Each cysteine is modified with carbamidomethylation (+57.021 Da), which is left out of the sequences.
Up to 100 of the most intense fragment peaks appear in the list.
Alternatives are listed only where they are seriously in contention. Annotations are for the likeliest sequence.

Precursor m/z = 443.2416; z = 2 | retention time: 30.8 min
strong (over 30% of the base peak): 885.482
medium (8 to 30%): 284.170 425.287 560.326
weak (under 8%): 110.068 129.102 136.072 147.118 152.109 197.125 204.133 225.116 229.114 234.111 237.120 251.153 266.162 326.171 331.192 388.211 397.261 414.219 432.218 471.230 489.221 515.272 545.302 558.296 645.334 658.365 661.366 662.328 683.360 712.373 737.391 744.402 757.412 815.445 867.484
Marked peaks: {"129.102": "y1-H2O", "147.118": "y1", "197.125": "a2", "225.116": "b2", "266.162": "y2-H2O", "284.170": "y2", "326.171": "b3", "331.192": "y5(2+)", "397.261": "y3", "414.219": "int(YIH)", "471.230": "b4-H2O", "489.221": "b4", "560.326": "y4", "661.366": "y5", "757.412": "y6-NH3", "885.482": "p"}
What it could be:
1. (pyro)-QLTYIHK - 0.99
Chemical formula: C42H64N10O11; Monoisotopic mass: 884.4756 Da; Precursor error: -7.8 ppm; Matched intensity: 72%; Backbone bonds with an ion: 5 of 6; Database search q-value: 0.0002; Residues whose order the peaks leave open: Q1-L2

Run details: Digestion enzyme: trypsin.